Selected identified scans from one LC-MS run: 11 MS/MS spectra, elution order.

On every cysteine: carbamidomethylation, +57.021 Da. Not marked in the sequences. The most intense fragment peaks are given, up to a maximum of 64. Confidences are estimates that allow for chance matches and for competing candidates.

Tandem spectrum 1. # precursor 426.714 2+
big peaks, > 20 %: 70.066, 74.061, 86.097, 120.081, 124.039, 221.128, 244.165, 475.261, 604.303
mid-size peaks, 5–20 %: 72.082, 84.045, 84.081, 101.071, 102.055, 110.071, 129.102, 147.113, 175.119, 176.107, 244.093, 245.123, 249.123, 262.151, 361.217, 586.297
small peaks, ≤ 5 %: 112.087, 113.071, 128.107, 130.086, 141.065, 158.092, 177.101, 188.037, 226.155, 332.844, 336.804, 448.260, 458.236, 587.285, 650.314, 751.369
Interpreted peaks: 175.119 = y1 +R | 262.151 = y2 +S | 361.217 = y3 +V | 475.261 = y4 +N | 604.303 = y5 +E | 751.369 = y6 +F | 249.123 = b2 +TF | 158.092 = y1-NH3 | 245.123 = y2-NH3 | 458.236 = y4-NH3 | 586.297 = y5-H2O | 587.285 = y5-NH3 | 74.061 = a1 | 221.128 = a2 | 244.093 = internal-EN | 72.082 = imm. V | 84.045 = imm. E-H2O | 102.055 = imm. E | 112.087 = imm. R-NH3 | 120.081 = imm. F
Candidate: TFENVSR
How sure: 99%
Could also be: none

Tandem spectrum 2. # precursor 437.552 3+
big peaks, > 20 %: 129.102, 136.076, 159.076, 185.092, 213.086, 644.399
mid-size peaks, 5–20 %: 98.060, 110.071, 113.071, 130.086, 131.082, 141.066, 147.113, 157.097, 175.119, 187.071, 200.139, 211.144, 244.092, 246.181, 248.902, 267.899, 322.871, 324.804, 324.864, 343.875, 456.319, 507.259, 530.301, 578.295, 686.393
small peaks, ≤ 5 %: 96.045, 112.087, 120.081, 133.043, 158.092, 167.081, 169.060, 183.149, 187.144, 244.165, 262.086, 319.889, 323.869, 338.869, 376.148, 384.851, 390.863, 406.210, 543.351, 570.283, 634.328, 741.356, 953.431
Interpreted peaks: 147.113 = y1 +K | 246.181 = y2 +V | 406.210 = y3 +C | 507.259 = y4 +T | 578.295 = y5 +A | 741.356 = y6 +Y | 953.431 = y8 +PD | 159.076 = b2 +GT | 570.283 = b6 | 129.102 = y1-H2O | 130.086 = y1-NH3 | 141.066 = b2-H2O | 131.082 = a2 | 376.148 = internal-PDY | 133.043 = imm. C(cam) | 136.076 = imm. Y
Candidate: GTAKPDYATCVK
How sure: 99%
Could also be: none

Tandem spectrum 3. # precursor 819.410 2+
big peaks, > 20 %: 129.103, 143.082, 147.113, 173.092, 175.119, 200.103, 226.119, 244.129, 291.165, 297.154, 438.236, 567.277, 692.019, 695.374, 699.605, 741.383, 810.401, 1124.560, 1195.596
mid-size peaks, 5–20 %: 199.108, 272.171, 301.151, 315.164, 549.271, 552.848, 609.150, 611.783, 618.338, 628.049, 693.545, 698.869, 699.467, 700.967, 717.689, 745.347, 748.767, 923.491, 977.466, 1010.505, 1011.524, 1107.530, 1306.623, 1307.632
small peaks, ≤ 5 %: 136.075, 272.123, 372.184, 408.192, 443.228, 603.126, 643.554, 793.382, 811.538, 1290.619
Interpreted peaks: 147.113 = y1 +K | 291.165 = y3 +GS | 438.236 = y4 +F | 567.277 = y5 +E | 695.374 = y6 +K | 810.401 = y7 +N[Deamidated] | 923.491 = y8 +L | 1010.505 = y9 +S | 1124.560 = y10 +N | 1195.596 = y11 +A | 143.082 = b2 +AA | 244.129 = b3 +T | 315.164 = b4 +A | 443.228 = b5 +Q | 129.103 = y1-H2O | 549.271 = y5-H2O | 793.382 = y7-NH3 | 1107.530 = y10-NH3 | 1306.623 = y12-NH3 | 226.119 = b3-H2O | 297.154 = b4-H2O | 173.092 = internal-AT | 200.103 = internal-AQ | 301.151 = internal-TAQ
Candidate: AATAQANSLN[Deamidated]KEFGSK
How sure: 95%
Could also be: none

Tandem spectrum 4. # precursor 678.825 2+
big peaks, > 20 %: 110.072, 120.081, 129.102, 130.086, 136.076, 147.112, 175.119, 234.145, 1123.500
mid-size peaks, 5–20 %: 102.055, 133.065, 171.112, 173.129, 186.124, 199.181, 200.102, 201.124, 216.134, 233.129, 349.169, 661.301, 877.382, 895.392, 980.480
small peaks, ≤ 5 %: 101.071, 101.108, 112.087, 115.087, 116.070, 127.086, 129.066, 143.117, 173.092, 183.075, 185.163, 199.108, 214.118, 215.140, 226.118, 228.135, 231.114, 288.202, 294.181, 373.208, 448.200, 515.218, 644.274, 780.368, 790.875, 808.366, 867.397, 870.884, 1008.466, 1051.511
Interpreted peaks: 147.112 = y1 +K | 234.145 = y2 +S | 349.169 = y3 +D | 661.301 = b5 | 808.366 = b6 +F | 895.392 = b7 +S | 448.200 = b7^2 | 1008.466 = b8 +L | 1123.500 = b9 +D | 129.102 = y1-H2O | 130.086 = y1-NH3 | 216.134 = y2-H2O | 515.218 = b4-NH3 | 644.274 = b5-NH3 | 877.382 = b7-H2O | 233.129 = a2 | 780.368 = a6 | 867.397 = a7 | 980.480 = a8 | 173.129 = internal-SL-CO | 201.124 = internal-SL | 101.108 = imm. K | 102.055 = imm. E | 112.087 = imm. R-NH3 | 120.081 = imm. F | 136.076 = imm. Y
Candidate: [Delta:H(2)C(2)]-YARDEFSLDSK
How sure: 85%
Could also be: none

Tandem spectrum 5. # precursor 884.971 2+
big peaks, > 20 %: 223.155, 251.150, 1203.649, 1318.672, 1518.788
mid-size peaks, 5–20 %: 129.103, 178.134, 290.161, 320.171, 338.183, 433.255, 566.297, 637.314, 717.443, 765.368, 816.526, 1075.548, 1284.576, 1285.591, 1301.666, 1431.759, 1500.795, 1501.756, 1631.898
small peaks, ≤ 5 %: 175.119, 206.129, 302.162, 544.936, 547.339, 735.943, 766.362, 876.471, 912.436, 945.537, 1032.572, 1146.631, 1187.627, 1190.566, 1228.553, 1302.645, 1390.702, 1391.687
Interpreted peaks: 547.339 = y4 | 717.443 = y6 +AV | 945.537 = y8 +EV | 1032.572 = y9 +S | 1146.631 = y10 +N | 1203.649 = y11 +G | 1318.672 = y12 +N[Deamidated] | 1431.759 = y13 +L | 1518.788 = y14 +S | 1631.898 = y15 +L | 251.150 = b2 +HL | 338.183 = b3 +S | 566.297 = b5 +LN[Deamidated] | 129.103 = y1-H2O | 1301.666 = y12-NH3 | 1500.795 = y14-H2O | 1501.756 = y14-NH3 | 320.171 = b3-H2O | 433.255 = b4-H2O | 223.155 = a2 | 876.471 = p-NH3^2
Candidate: HLSLN[Deamidated]GNSEVAVFRPK
How sure: 99%
Could also be: none

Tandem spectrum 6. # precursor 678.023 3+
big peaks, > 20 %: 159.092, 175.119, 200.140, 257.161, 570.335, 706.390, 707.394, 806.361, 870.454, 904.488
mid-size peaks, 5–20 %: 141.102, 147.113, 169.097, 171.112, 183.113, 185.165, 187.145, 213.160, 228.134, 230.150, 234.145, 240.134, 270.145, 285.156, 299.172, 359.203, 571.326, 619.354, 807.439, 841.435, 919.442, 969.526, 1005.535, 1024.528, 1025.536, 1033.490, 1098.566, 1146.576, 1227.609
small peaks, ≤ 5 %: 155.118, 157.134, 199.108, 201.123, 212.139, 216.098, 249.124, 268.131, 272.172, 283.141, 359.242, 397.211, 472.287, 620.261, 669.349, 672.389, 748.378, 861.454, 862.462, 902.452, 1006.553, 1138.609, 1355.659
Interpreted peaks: 175.119 = y1 +R | 272.172 = y2 +P | 359.203 = y3 +S | 472.287 = y4 +I | 619.354 = y5 +F | 706.390 = y6 +S | 807.439 = y7 +T | 904.488 = y8 +P | 1005.535 = y9 +T | 169.097 = b2 +PA | 270.145 = b3 +T | 669.349 = b7 | 841.435 = b9 +AT | 228.134 = y4-NH3^2 | 141.102 = a2 | 171.112 = internal-TP-CO | 183.113 = internal-IS-H2O | 199.108 = internal-TP | 201.123 = internal-IS | 212.139 = internal-TK-H2O | 230.150 = internal-TK | 159.092 = imm. W
Candidate: PATKPSSATWTPTSFISPR
How sure: 99%
Could also be: none

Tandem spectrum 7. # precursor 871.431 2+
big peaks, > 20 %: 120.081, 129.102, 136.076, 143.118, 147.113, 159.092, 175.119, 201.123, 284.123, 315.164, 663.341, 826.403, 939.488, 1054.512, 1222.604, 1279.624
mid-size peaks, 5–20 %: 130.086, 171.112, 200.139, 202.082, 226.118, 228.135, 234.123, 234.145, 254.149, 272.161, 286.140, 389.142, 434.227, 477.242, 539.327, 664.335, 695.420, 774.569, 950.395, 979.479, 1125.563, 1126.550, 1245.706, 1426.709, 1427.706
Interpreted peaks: 175.119 = y1 +R | 477.242 = y4 +QSS | 663.341 = y6 +SV | 826.403 = y7 +Y | 939.488 = y8 +L | 1054.512 = y9 +D | 1222.604 = y11 +PA | 1279.624 = y12 +G | 201.123 = b2 +LS | 315.164 = b3 +N | 200.139 = internal-VQ-CO | 202.082 = internal-SN | 226.118 = internal-GPA | 228.135 = internal-VQ | 284.123 = internal-PAD | 120.081 = imm. F | 136.076 = imm. Y
Candidate: LSNFGPADLYSVQSSR selected as M+1
How sure: 99%
Could also be: none

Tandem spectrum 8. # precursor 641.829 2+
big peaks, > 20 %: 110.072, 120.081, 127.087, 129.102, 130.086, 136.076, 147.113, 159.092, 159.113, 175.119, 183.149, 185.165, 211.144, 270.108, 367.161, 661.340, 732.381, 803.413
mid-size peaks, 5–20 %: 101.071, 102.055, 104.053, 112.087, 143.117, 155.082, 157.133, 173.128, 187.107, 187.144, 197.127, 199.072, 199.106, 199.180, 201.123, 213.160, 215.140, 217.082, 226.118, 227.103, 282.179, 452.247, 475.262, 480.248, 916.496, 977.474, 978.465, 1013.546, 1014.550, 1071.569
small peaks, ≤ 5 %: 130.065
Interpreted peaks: 175.119 = y1 +R | 475.262 = y5 | 661.340 = y6 +W | 732.381 = y7 +A | 803.413 = y8 +A | 916.496 = y9 +L | 1013.546 = y10 +P | 155.082 = b2 +[Delta:H(2)C(2)]-AG | 270.108 = b3 +D | 367.161 = b4 +P | 480.248 = b5 +L | 127.087 = a2 | 452.247 = a5 | 282.179 = internal-PLA | 112.087 = imm. R-NH3 | 159.092 = imm. W | 1014.550 = y10 iso1
Candidate: [Delta:H(2)C(2)]-AGDPLAAWSAAAR
How sure: 90%
Could also be: none

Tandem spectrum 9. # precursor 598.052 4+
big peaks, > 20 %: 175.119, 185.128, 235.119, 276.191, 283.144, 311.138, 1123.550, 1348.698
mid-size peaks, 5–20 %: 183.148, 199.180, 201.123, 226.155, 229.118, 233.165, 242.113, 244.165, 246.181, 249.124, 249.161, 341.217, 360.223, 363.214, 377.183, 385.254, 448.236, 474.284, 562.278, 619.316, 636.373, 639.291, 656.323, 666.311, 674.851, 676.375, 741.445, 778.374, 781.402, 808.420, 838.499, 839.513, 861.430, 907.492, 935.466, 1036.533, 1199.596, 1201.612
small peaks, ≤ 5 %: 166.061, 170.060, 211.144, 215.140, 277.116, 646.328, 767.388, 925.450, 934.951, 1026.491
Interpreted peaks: 246.181 = y2 +VK | 360.223 = y3 +N | 636.373 = y5 +YL | 808.420 = y7 +GD | 907.492 = y8 +V | 1036.533 = y9 +E | 1199.596 = y10 +Y | 781.402 = y13^2 +PHK | 934.951 = y16^2 +GSY | 311.138 = b2 +FY | 925.450 = b8 | 283.144 = a2 | 242.113 = internal-PGS | 363.214 = internal-PHK | 639.291 = internal-PGSYPH
Candidate: FYLPGSYPHKYEVGDYLNVK
How sure: 99%
Could also be: none

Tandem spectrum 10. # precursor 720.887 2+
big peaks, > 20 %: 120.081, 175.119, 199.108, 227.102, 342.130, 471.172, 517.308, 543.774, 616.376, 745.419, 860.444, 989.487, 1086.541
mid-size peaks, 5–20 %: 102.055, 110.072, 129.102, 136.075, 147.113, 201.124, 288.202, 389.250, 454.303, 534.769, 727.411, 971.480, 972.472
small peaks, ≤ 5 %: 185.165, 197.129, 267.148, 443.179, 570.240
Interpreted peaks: 175.119 = y1 +R | 288.202 = y2 +L | 389.250 = y3 +T | 517.308 = y4 +Q | 616.376 = y5 +V | 745.419 = y6 +E | 860.444 = y7 +D | 989.487 = y8 +E | 1086.541 = y9 +P | 543.774 = y9^2 | 727.411 = y6-H2O | 971.480 = y8-H2O | 534.769 = y9-H2O^2 | 199.108 = internal-PE-CO | 227.102 = internal-PE | 342.130 = internal-PED | 471.172 = internal-PEDE | 570.240 = internal-PEDEV | 102.055 = imm. E
Candidate: QLLPEDEVQTLR
How sure: 99%
Could also be: none

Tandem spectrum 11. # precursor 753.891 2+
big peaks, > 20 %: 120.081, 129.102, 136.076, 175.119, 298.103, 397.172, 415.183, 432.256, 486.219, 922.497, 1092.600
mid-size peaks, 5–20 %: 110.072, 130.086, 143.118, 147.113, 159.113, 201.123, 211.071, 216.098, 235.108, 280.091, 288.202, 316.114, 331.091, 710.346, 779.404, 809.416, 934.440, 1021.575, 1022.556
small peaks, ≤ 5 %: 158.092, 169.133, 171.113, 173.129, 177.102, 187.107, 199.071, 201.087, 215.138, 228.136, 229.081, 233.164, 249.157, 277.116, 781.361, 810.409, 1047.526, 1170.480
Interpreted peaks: 175.119 = y1 +R | 432.256 = y4 +VAS | 710.346 = y6 +YD | 809.416 = y7 +V | 922.497 = y8 +I | 1021.575 = y9 +V | 1092.600 = y10 +A | 229.081 = b2 +[Delta:H(2)C(2)]-DS | 316.114 = b3 +S | 415.183 = b4 +V | 486.219 = b5 +A | 158.092 = y1-NH3 | 211.071 = b2-H2O | 298.103 = b3-H2O | 397.172 = b4-H2O | 201.087 = a2 | 143.118 = internal-VA-CO | 159.113 = internal-SV-CO | 171.113 = internal-VA | 187.107 = internal-SV | 136.076 = imm. Y
Candidate: [Delta:H(2)C(2)]-DSSVAVIVYDVASR
How sure: 90%
Could also be: none
Taxon: Arabidopsis thaliana

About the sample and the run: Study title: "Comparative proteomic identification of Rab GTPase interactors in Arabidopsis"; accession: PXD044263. Taxonomy: Arabidopsis thaliana. Sample details: strain: Col-0; material: roots; treatment: naphthyl acetic acid; dose: 5 µM; time: 3 days after treatment (17 days growth); medium: 0.3x Murashige and Skoog, 1% sucrose, liquid; extract: anti-GFP co-immunoprecipitation of crosslinked microsomes. The protein sample was treated with trypsin for digestion. Acquisition was done on Q Exactive.